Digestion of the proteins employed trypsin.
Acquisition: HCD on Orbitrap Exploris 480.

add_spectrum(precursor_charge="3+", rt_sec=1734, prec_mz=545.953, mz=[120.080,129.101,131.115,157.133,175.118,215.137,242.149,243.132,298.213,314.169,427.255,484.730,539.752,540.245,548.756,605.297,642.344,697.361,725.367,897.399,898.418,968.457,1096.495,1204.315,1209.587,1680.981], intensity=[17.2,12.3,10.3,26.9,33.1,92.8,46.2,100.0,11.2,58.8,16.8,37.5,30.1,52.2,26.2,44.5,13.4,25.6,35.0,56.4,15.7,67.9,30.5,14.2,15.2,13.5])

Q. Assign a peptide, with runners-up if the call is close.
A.
  LEAILQAGDGHNLER [firm, 99%]

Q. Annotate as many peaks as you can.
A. 175.118 -> y1, 215.137 -> a2, 242.149 -> int(LQ), 243.132 -> b2, 298.213 -> int(AIL), 314.169 -> b3, 427.255 -> b4, 484.730 -> y9++, 539.752 -> y10-H2O++, 540.245 -> y10-NH3++, 548.756 -> y10++, 605.297 -> y11++, 697.361 -> y13++, 725.367 -> y6, 897.399 -> y8, 968.457 -> y9, 1096.495 -> y10, 1209.587 -> y11

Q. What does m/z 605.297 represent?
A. The ion observed at m/z 605.297 is y11++. It represents the last 11 residues (LQAGDGHNLER), charge 2+.